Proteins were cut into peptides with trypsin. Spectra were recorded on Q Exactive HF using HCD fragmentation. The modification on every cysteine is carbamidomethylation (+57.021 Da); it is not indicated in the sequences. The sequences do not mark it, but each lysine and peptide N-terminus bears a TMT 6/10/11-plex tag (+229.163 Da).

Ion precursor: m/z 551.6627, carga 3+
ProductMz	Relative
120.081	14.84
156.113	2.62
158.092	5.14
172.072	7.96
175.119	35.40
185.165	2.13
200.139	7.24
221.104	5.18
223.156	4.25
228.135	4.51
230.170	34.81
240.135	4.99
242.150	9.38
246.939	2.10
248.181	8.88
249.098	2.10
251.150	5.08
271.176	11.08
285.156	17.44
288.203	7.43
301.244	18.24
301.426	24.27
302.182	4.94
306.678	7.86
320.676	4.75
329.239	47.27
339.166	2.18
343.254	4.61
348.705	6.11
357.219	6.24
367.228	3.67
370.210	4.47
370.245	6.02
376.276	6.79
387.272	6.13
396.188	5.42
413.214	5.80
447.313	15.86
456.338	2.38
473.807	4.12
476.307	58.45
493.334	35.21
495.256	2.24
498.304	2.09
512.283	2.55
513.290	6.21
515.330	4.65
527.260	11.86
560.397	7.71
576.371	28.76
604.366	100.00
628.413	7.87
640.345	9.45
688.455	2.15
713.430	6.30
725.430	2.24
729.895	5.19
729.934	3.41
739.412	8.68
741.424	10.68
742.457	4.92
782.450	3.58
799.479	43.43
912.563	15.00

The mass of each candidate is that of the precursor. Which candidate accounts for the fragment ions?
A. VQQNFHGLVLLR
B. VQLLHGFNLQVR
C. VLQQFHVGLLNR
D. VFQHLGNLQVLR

Answer: D
Matched b and y ions by option: 3 for A, 3 for B, 3 for C and 13 for D.

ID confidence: 90%
Interpreted peaks: 604.366 = b3, 476.307 = b2, 329.239 = b1, 799.479 = y7, 175.119 = y1, 230.170 = intact tag, 576.371 = a3, 301.244 = a1, 285.156 = int. LGN, 912.563 = y8, 120.081 = imm(F), 271.176 = y2-NH3, 741.424 = b4, 242.150 = int. LQ, 172.072 = int. GN, 628.413 = y5, 288.203 = y2, 200.139 = int. NL-CO, 713.430 = a4, 513.290 = b7++, 387.272 = y3, 370.245 = y3-NH3, 413.214 = int. GNLQ, 158.092 = y1-NH3, 251.150 = int. HL, 742.457 = y6, 515.330 = y4, 228.135 = int. NL, 223.156 = int. HL-CO, 782.450 = y7-NH3, 725.430 = y6-NH3, 498.304 = y4-NH3
Probable co-eluting peptide: HCIVLLQIAK/3 at m/z 551.68, with 376.276 = y1, 447.313 = y2, 527.260 = b2, 560.397 = y3, 640.345 = b3, 688.455 = y4, 739.412 = b4